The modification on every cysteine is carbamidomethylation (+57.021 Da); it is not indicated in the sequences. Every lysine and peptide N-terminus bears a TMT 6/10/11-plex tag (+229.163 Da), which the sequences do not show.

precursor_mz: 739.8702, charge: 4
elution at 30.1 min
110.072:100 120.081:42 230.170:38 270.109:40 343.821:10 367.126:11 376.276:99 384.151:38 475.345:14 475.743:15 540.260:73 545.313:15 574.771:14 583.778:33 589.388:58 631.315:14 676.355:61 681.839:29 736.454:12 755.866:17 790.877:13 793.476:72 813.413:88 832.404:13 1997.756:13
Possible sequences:
- SVEMHHESLTEATPGDNVGFNVK (secure, 99%)
Modified residues: only the fixed ones
Molecular formula: C122[13C]8H204N32[15N]2O42S
Calculated monoisotopic mass: 2955.4802 Da
Error: -9.6 ppm
Matched intensity: 95%
Bond coverage: 12 of 22
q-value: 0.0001
Taxon: Danio rerio
Order taken from the database: S1-E3, L9-A12, T13-V18
Matched peaks: 110.072 is H immonium, 120.081 is F immonium, 230.170 is cleaved tag, 270.109 is internal PGD, 376.276 is y1+, 384.151 is internal PGDN, 475.345 is y2+, 475.743 is b6++, 540.260 is b7++, 545.313 is b3+, 574.771 is b8-H2O++, 583.778 is b8++, 589.388 is y3+, 631.315 is b9-H2O++, 676.355 is b4+, 681.839 is b10-H2O++, 736.454 is y4+, 790.877 is b12++, 793.476 is y5+, 813.413 is b5+, 832.404 is b13-H2O++

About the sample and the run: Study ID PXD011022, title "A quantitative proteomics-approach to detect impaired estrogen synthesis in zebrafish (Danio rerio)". Organism of origin: Danio rerio. Digested with trypsin. Instrument of acquisition: Q Exactive.